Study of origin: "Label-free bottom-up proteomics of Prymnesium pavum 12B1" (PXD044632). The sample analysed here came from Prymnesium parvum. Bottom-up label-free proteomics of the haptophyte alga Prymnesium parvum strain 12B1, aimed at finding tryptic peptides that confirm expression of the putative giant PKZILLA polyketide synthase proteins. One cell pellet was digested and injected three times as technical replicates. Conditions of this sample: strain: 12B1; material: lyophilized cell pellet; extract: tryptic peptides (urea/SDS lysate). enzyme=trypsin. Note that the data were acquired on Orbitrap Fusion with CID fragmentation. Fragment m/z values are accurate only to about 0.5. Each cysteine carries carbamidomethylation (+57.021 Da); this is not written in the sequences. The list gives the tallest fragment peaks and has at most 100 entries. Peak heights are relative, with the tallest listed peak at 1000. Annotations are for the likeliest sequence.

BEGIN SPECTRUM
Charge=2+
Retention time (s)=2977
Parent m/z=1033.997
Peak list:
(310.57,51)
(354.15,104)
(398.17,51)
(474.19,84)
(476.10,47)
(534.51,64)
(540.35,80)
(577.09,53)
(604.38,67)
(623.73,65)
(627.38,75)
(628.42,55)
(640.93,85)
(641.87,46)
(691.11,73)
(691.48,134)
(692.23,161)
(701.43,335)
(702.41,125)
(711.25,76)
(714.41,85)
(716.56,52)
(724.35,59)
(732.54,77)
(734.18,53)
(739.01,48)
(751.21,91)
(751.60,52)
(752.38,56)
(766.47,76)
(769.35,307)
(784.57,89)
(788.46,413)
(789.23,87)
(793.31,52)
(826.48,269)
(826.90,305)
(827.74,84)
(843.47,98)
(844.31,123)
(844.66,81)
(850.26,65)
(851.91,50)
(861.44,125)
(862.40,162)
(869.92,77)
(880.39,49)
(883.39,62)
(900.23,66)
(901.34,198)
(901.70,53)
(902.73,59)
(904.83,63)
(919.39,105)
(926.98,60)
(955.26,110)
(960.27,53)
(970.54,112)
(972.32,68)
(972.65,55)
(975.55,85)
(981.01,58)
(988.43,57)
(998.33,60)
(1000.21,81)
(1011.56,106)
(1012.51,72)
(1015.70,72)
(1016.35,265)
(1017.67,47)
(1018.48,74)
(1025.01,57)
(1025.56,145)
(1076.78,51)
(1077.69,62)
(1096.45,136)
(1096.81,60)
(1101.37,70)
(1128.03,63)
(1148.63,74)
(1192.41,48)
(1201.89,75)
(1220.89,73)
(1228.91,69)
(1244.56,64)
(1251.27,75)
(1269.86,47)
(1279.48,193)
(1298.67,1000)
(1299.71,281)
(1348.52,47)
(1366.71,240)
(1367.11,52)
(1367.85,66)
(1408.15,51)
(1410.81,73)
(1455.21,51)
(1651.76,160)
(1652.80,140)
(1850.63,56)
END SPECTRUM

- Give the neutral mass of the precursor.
  2065.979 Da, the result of (m/z minus 1.00728) times 2.

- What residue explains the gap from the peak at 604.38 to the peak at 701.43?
  The residue matching the gap of 97.05 is proline (P), residue mass 97.05.

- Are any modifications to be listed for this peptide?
  No, none.

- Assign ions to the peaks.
  604.38 [y5], 701.43 [y6], 788.46 [y7], 901.34 [y8], 972.32 [y9], 1298.67 [y13], 1651.76 [y16], 826.90 [y16++], 869.92 [y17++], 769.35 [b8], 1279.48 [b14], 1366.71 [b15], 883.39 [y8-H2O], 398.17 [b5-H2O], 751.21 [b8-H2O], 1148.63 [b13-H2O], 1348.52 [b15-H2O], 1025.01 [parent-H2O++], 702.41 [y6 isotope], 1299.71 [y13 isotope], 1652.80 [y16 isotope]

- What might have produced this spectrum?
  GEAASPQQPGTAALSPEEQAK (prob. 99%)

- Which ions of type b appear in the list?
  b8, b14 and b15.

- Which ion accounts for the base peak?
  m/z 1298.67 corresponds to y13, i.e. the last 13 residues (PGTAALSPEEQAK), charge 1+.